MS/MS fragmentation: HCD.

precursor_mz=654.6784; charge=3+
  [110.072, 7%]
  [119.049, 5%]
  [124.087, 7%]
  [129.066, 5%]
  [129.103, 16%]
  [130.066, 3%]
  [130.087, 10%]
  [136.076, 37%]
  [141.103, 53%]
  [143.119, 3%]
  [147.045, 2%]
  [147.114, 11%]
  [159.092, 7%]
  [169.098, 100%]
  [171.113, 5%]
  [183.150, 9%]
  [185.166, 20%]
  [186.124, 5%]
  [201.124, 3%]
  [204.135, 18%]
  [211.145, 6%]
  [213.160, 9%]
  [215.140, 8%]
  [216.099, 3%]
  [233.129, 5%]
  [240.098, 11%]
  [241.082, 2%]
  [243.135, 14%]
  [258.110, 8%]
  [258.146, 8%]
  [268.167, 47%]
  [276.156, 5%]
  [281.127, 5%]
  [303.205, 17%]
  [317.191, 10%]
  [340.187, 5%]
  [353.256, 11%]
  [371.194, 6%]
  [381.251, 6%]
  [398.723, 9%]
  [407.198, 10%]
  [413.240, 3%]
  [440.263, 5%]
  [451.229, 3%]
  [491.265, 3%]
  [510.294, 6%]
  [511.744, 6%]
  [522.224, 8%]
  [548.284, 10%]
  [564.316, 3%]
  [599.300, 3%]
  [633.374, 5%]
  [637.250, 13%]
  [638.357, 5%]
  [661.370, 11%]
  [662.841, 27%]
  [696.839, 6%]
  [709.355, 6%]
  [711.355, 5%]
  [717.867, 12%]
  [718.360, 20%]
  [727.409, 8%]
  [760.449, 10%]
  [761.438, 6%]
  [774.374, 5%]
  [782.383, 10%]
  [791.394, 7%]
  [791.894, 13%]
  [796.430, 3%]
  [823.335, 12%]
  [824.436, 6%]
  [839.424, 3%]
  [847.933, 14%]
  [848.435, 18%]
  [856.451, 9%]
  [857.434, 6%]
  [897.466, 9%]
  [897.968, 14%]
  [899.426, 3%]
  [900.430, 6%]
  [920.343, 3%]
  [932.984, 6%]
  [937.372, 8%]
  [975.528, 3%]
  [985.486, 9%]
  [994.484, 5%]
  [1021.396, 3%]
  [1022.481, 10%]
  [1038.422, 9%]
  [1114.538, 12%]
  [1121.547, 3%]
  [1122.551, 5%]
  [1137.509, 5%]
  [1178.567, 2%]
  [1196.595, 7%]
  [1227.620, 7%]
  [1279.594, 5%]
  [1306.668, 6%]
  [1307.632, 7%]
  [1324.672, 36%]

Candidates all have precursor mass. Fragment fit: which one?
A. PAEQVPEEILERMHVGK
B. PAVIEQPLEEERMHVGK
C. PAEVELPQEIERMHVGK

B, namely PAVIEQPLEEERMHVGK. Matched fragment ions of the b and y series: 9 for A, 20 for B and 9 for C.

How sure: 0.99
Peaks accounted for: b(2) (169.098) | a(2) (141.103) | b(3) (268.167) | y(11) (1324.672) | y(11)++ (662.841) | VI-CO internal (185.166) | y(12)-NH3++ (718.360) | y(14)++ 13C (848.435) | y(2) (204.135) | y(3) (303.205) | y(1)-H2O (129.103) | y(14)++ (847.933) | IE internal (243.135) | y(15)++ 13C (897.968) | y(13)++ 13C (791.894) | y(12)-H2O++ (717.867) | y(9) (1114.538) | y(1) (147.114) | a(4) (353.256) | EQ-H2O internal (240.098) | y(1)-NH3 (130.087) | y(13)-H2O++ (782.383) | PL-CO internal (183.150) | y(15)++ (897.466) | y(7) (856.451) | y(8) (985.486) | VI internal (213.160) | EQ internal (258.110) | y(6) (727.409) | IE-CO internal (215.140) | imm(H) (110.072) | y(13)++ (791.394) | y(10) (1227.620) | y(11)-H2O (1306.668) | IEQ internal (371.194) | y(16)++ (932.984) | b(5) (510.294) | b(4) (381.251) | PL internal (211.145) | PLE internal (340.187) | y(2)-H2O (186.124) | y(4) (440.263) | b(6) (638.357) | AV internal (171.113) | AV-CO internal (143.119) | AVIE internal (413.240) | y(7)-NH3 (839.424)